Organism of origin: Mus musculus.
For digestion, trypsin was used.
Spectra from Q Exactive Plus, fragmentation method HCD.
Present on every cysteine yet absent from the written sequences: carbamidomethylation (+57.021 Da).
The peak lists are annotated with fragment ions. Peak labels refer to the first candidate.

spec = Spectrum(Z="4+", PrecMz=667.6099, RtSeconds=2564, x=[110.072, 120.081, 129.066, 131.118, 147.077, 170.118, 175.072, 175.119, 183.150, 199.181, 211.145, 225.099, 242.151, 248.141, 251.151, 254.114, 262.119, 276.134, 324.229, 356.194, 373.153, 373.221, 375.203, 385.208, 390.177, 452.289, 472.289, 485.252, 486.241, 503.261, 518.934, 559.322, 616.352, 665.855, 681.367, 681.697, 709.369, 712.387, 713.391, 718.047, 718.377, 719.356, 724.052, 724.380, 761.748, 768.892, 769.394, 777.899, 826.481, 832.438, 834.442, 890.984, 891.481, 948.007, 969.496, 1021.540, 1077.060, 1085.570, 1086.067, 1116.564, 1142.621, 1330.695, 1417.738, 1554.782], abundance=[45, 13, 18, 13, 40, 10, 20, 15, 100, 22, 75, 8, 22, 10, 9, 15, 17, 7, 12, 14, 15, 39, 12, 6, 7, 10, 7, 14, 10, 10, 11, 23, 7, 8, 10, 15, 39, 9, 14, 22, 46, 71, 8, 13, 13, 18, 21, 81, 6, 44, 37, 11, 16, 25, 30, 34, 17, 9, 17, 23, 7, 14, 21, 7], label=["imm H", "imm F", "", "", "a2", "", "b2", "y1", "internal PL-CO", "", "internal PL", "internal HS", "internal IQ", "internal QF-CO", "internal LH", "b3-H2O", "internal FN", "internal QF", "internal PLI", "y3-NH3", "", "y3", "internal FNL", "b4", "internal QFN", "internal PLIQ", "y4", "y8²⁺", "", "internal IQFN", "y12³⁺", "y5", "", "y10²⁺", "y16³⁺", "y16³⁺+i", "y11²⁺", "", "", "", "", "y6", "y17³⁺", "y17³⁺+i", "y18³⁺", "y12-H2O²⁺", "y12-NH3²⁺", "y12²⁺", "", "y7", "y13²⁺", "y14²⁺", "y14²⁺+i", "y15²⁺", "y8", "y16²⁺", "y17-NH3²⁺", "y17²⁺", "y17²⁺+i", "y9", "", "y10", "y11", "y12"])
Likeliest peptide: SSPLIQFNLLHSK[hydroxyisobutyryl]FHLCSVPTR
How sure: 90%
Modified residues: hydroxyisobutyrylation on K13; Molecular formula: C121H191N33O33S; Monoisotopic mass: 2666.4003 Da; Mass error: +3.8 ppm; Explained intensity: 85%; Cleavages seen: 18 of 21; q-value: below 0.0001; Protein match: AP-2 complex subunit alpha-2 (Ap2a2, P17427); Residues: 516-537; Taxon: Mus musculus; Measured neutral mass: 2666.410 Da; Order taken from the database: P3-L4, P20-T21